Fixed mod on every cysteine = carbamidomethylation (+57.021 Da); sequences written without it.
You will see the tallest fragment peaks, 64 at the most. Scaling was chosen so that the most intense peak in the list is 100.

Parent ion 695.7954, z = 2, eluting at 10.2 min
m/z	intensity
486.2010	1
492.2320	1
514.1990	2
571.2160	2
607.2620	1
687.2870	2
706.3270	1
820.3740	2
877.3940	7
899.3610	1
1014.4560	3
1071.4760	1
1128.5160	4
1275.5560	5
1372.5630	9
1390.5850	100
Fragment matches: 492.23 y4, 514.20 b5, 571.22 b6, 607.26 y5, 687.29 prec-NH3^2, 706.33 y6, 820.37 y7, 877.39 y8, 899.36 b9, 1014.46 y9, 1071.48 y10, 1128.52 y11, 1275.56 y12, 1390.59 prec
Peptide: DFGGHGNVDESTR
Confidence: very high
Mods: none | Elemental formula: C56H83N19O23 | Intensity explained: 93% | Bonds covered: 9 of 12 | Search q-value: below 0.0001 | Source protein: 1,4-alpha-glucan-branching enzyme (PDIGIT_LOCUS4141, A0A9W4U7Z1)

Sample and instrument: The sample was obtained from Periconia digitata. Sample details: strain: Y3 (CNCM I-4278); material: mycelium. The digest was prepared with trypsin. Spectra were acquired on timsTOF Pro.